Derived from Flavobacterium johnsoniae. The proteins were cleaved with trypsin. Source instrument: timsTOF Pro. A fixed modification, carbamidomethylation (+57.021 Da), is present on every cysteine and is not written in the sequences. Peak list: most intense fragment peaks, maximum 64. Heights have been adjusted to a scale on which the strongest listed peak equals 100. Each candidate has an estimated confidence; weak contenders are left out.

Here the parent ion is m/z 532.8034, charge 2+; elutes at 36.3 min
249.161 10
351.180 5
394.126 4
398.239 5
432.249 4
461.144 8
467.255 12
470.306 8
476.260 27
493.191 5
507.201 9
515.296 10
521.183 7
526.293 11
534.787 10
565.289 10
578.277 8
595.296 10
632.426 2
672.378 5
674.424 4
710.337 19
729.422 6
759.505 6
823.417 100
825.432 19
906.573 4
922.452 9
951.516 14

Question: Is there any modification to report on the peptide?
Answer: Negative.

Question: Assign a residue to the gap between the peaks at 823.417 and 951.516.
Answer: Observed difference: 128.099. Matching residue: lysine (K). Residue mass: 128.095.

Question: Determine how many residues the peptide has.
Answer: 9 residues long.

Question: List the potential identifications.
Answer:
  LKIDYDVAK (99%)

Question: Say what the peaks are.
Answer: y4 (432.249), y6 (710.337), y7 (823.417), y8 (951.516), y8²⁺ (476.260), b4 (470.306), y5-NH3 (578.277), y8-H2O²⁺ (467.255), int. DYD (394.126), int. DYDV (493.191)

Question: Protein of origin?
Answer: ATP-dependent Clp protease ATP-binding subunit ClpC (SAMN05444388_105331, A0A1M5PDC3), residues 131 to 139.

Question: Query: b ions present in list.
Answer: b4.